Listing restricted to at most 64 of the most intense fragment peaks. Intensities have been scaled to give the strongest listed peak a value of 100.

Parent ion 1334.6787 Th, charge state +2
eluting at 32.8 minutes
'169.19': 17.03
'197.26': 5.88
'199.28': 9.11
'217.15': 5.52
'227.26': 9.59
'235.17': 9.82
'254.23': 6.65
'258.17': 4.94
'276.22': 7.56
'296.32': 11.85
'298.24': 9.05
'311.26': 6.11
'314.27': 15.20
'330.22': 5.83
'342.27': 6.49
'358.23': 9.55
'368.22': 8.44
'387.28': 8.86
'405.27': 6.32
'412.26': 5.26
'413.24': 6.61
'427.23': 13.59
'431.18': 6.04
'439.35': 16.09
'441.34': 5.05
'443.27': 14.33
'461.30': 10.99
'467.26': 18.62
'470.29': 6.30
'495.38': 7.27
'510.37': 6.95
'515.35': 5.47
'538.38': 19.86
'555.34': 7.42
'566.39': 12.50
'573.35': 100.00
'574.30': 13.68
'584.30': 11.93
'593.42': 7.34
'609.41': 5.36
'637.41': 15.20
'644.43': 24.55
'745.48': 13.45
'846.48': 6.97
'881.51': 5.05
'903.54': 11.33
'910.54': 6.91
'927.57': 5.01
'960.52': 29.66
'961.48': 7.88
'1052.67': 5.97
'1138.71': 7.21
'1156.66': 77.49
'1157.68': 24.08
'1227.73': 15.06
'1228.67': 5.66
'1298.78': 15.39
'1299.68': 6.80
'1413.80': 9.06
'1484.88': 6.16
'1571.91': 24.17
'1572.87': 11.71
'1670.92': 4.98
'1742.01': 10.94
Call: LLSM[Oxidation]PVGGGVAVSADAAPVGGTTAPAEEK (near certain)
Mods: oxidation on M4
Theoretical neutral mass: 2667.3425 Da
Error: +0.1 ppm
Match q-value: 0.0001
Protein: Large ribosomal subunit protein P2 (725884, A0A7M7G7A1)
Residues: 62-90
Taxon: Apis mellifera
Annotation: 199.28 = a2+, 227.26 = b2+, 258.17 = y2-H2O+, 276.22 = y2+, 296.32 = b3-H2O+, 314.27 = b3+, 387.28 = y3-H2O+, 405.27 = y3+, 443.27 = b4-H2O+, 461.30 = b4+, 555.34 = y5-H2O+, 573.35 = y5+, 574.30 = y5+ M+1, 644.43 = y6+, 745.48 = y7+, 846.48 = y8+, 903.54 = y9+, 910.54 = b10-NH3+, 927.57 = b10+, 960.52 = y10+, 961.48 = y10+ M+1, 1138.71 = y12-H2O+, 1156.66 = y12+, 1157.68 = y12+ M+1, 1227.73 = y13+, 1228.67 = y13+ M+1, 1298.78 = y14+, 1299.68 = y14+ M+1, 1413.80 = y15+, 1571.91 = y17+, 1572.87 = y17+ M+1, 1670.92 = y18+, 1742.01 = y19+

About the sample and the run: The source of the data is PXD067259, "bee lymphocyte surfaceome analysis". Sample: Apis mellifera. Experimental condition: material: hemocytes; extract: cell-surface tryptic shaving peptides. The protease here was trypsin. Acquisition details: instrument Orbitrap Exploris 240, fragmentation HCD. Expect fragment mass errors of up to 0.5 m/z.